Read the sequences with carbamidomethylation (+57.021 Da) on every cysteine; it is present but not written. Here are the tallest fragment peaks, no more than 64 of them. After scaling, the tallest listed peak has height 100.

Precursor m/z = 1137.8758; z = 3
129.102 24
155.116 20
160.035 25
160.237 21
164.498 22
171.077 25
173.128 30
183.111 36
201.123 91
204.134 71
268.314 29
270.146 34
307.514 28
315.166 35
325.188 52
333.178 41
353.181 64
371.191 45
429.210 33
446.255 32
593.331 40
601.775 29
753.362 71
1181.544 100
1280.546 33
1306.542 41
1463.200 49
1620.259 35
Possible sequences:
- LSSTVTGDQDFDRENQPLNISNNLCFLEGK (about even)
Marked peaks: 129.102 = y(1)-H2O, 173.128 = a(2), 183.111 = b(2)-H2O, 201.123 = b(2), 204.134 = y(2), 270.146 = b(3)-H2O, 315.166 = y(3)-H2O, 325.188 = internal PLN, 333.178 = y(3), 371.191 = b(4)-H2O, 429.210 = internal NISN, 446.255 = y(4), 593.331 = y(5), 753.362 = y(6), 1181.544 = y(10)

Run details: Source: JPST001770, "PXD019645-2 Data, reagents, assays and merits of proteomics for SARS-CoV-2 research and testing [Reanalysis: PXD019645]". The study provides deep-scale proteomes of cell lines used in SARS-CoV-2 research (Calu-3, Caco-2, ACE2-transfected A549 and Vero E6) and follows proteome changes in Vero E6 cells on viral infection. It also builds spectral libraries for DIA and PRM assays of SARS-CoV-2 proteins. The protease used was trypsin. Instrument | Orbitrap Fusion Lumos.